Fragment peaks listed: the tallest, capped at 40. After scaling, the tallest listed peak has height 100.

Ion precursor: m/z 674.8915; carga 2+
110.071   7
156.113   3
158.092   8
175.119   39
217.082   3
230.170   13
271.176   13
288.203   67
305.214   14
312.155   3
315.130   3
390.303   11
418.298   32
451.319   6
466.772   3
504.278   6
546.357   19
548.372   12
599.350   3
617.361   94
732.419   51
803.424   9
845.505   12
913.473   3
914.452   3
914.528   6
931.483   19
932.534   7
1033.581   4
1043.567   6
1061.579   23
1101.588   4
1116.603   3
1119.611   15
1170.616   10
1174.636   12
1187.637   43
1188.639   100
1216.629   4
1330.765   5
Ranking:
#1 [TMTpro]-LQADLSELR (very strong)
Formula: C52[13C]7H102N14[15N]2O19
Calculated mass: 1347.7683 Da
Intensity explained: 65%
Bonds covered: 7 of 8
Source protein: FK506-binding protein 15 (Fkbp15, Q6P9Q6)
Residues: 688-696
Organism: Mus musculus
Precursor neutral mass: 1347.768 Da
Order taken from the database: A3-D4
Labelled peaks: 617.361 is y5; 288.203 is y2; 732.419 is b4; 175.119 is y1; 418.298 is b1; 1061.579 is b7; 931.483 is y8; 546.357 is b2; 305.214 is cleaved tag; 271.176 is y2-NH3; 845.505 is b5; 390.303 is a1; 803.424 is y7; 158.092 is y1-NH3; 932.534 is b6; 914.528 is b6-H2O; 1043.567 is b7-H2O; 504.278 is y4; 1033.581 is a7; 913.473 is y8-H2O; 914.452 is y8-NH3; 599.350 is y5-H2O; 217.082 is internal SE; 315.130 is internal QAD

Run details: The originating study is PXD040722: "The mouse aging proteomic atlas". Sample organism: Mus musculus. Sample conditions: strain: C57BL/6J; genotype: wild type; mixed in run: ages 6, 15, 24 and 30 months. Protein cleavage by trypsin. Acquisition was done on Orbitrap Fusion Lumos.